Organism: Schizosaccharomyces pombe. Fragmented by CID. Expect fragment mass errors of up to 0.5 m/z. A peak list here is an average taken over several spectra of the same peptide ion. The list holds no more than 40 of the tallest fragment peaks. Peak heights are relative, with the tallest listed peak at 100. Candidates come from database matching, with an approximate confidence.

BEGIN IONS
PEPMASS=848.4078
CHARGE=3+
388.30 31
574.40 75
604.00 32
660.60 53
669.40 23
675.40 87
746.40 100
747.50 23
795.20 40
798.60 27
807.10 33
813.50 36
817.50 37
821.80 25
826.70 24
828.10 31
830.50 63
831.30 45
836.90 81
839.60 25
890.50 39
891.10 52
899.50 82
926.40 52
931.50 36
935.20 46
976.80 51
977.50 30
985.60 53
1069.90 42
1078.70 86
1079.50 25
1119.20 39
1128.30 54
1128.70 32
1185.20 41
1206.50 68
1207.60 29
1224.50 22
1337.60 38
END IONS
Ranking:
#1 GHLSNIC[Carbamidomethyl]NNTLIGAM[Oxidation]NAATGEVNR 0.90
Formula: C102H171N35O37S2; Share of listed intensity explained: 56%; Cleavages seen: 10 of 23; From protein: Aconitase-ribosomal protein bL21m fusion protein (aco2, Q9P7D4); Position in protein: 620-643; Taxon: Schizosaccharomyces pombe; Residues whose order the peaks leave open: G1-L11, G13-M15, G20-E21
Labelled peaks: y_3 = 388.30, y_5 = 574.40, y_12++ = 604.00, y_13++ = 660.60, b_12++ = 669.40, y_6 = 675.40, y_7 = 746.40, y_7 isotope = 747.50, b_15++ = 807.10, y_8 = 817.50, b_17++ = 899.50, y_9 = 931.50, b_18++ = 935.20, b_19++ = 985.60, b_21++ or y_10 = 1078.70, b_22++ = 1128.30, b_23++ = 1185.20, y_12 = 1206.50, b_11 = 1224.50, b_12 = 1337.60